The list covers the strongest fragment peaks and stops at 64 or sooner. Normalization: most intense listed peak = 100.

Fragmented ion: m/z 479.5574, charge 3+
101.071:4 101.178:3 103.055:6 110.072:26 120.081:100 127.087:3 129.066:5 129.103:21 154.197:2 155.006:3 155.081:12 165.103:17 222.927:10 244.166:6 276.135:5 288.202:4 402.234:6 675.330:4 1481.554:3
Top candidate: FQAMFHTGDTGPK, probability 0.90
Molecular formula: C64H93N17O19S
Backbone bonds with an ion: 4 of 12
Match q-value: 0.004
Measured neutral mass: 1435.650 Da
Residues the ladder does not order: F1-Q2, A3-H6, T7-D9, T10-G11, P12-K13
Interpreted peaks:
m/z 101.071: imm Q
m/z 110.072: imm H
m/z 120.081: imm F
m/z 127.087: internal-GP-CO
m/z 129.103: y1-H2O
m/z 155.081: internal-GP
m/z 244.166: y2
m/z 276.135: b2
m/z 402.234: y4
m/z 675.330: y7

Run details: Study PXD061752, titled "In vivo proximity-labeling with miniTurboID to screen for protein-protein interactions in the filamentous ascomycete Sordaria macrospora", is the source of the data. This sample is of Sordaria macrospora origin. Digestion: trypsin. The instrument was Q Exactive HF. Processing: isotope clusters collapsed and converted to charge 1; other peaks left as measured.